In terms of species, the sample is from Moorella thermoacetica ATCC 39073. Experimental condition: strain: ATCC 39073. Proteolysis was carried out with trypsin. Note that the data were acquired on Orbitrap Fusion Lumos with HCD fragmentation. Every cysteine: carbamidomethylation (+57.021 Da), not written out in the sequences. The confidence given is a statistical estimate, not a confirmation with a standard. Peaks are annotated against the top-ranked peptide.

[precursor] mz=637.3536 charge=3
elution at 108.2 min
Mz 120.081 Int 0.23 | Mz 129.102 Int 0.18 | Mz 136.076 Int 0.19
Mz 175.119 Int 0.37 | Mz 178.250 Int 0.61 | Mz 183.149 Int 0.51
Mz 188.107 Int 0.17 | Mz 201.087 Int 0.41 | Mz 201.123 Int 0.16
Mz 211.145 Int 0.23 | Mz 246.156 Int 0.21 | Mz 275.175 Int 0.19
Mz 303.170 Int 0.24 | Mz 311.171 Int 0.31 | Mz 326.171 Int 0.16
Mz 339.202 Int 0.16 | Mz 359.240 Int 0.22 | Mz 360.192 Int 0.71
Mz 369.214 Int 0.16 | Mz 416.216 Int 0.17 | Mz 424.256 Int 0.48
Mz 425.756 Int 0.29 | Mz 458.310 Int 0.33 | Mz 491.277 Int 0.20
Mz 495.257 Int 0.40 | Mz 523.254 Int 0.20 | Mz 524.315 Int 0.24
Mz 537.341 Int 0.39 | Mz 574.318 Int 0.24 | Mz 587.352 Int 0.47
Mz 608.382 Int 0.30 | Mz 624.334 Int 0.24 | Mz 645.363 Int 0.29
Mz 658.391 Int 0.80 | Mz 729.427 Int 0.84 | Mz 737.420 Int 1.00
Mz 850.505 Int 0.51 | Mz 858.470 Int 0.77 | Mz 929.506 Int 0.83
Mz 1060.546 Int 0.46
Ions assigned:
175.119: y1
246.156: y2
359.240: y3
458.310: y4
587.352: y5
658.391: y6
729.427: y7
858.470: y8
929.506: y9
1060.546: y10
311.171: b4
424.256: b5
537.341: b6
608.382: b7
737.420: b8
850.505: b9
201.087: int AE
Plausible peptides:
  PAAAIIAEIMAEAAEVIAR (prob. 0.99)
Monoisotopic mass: 1909.0343 Da | Matched intensity: 58% | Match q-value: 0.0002 | Precursor neutral mass: 1909.039 Da | Order taken from the database: P1-A4